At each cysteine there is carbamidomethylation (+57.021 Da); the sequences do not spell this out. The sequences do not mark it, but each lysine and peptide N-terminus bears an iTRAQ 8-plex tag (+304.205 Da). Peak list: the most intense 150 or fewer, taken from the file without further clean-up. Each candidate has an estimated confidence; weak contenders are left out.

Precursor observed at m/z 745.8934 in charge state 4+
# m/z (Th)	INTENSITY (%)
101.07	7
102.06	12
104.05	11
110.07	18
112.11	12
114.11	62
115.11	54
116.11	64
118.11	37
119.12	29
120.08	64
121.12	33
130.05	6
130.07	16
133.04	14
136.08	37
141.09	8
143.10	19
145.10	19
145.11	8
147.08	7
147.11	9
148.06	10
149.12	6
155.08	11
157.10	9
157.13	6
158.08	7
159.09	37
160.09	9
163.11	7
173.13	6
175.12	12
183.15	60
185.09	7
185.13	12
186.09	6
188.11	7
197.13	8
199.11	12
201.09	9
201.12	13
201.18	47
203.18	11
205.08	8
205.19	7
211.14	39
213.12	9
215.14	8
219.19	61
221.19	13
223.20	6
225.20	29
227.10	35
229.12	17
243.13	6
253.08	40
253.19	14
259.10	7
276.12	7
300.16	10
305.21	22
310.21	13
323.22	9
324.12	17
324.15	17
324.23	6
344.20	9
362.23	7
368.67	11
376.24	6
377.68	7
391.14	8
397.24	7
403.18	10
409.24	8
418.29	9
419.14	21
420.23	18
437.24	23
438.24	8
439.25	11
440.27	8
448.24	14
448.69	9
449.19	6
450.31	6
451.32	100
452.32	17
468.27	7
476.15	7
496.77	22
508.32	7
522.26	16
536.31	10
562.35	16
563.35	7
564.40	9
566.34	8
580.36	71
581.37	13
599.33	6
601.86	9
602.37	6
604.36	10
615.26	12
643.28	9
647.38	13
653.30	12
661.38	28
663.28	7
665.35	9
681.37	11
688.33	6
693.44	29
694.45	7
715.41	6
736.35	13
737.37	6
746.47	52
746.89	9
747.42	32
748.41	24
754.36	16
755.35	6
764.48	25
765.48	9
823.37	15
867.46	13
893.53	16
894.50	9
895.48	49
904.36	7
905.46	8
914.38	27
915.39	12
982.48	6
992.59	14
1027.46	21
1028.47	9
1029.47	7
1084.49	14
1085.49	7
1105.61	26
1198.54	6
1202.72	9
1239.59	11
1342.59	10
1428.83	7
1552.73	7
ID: GCMTCIGNSGPIPEPIVEAIEK
Match confidence: 0.99
Mass error: +3.9 ppm
Share of listed intensity explained: 42%
Bond coverage: 17 of 21
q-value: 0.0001
From protein: aconitate hydratase (C7M84_008643, A0A3R7P1M2)
Protein positions: 664-685
Organism: Penaeus vannamei
What each peak is: 451.32 y1, 580.36 y2, 693.44 y3, 764.48 y4, 893.53 y5, 992.59 y6, 1202.72 y8, 601.86 y8^2, 1428.83 y10, 362.23 b1, 522.26 b2, 653.30 b3, 754.36 b4, 914.38 b5, 1027.46 b6, 1084.49 b7, 1198.54 b8, 1342.59 b10, 1552.73 b12, 562.35 y2-H2O, 746.47 y4-H2O, 736.35 b4-H2O, 259.10 internal GNS, 300.16 internal VEA, 310.21 internal PIV, 324.15 internal PEP, 437.24 internal PIPE, 439.25 internal EPIV, 536.31 internal PEPIV, 647.38 internal PIPEPI, 665.35 internal PEPIVE, 102.06 imm(E), 104.05 imm(M), 133.04 imm(C(cam)), 114.11 reporter ion, 115.11 reporter ion, 116.11 reporter ion, 118.11 reporter ion, 119.12 reporter ion, 121.12 reporter ion, 438.24 internal PIPE iso1, 452.32 y1 iso1, 581.37 y2 iso1, 602.37 y8^2 iso1, 694.45 y3 iso1, 765.48 y4 iso1, 915.39 b5 iso1, 1028.47 b6 iso1, 1029.47 b6 iso2, 1085.49 b7 iso1

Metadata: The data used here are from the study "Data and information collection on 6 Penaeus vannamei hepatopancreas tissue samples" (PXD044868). The sample was taken from Penaeus vannamei. Recorded for this sample: material: hepatopancreas; treatment: white spot syndrome virus infection; time: 12 h post infection. The proteins underwent trypsin digestion. The mass spectrometer used for acquisition was Q Exactive HF.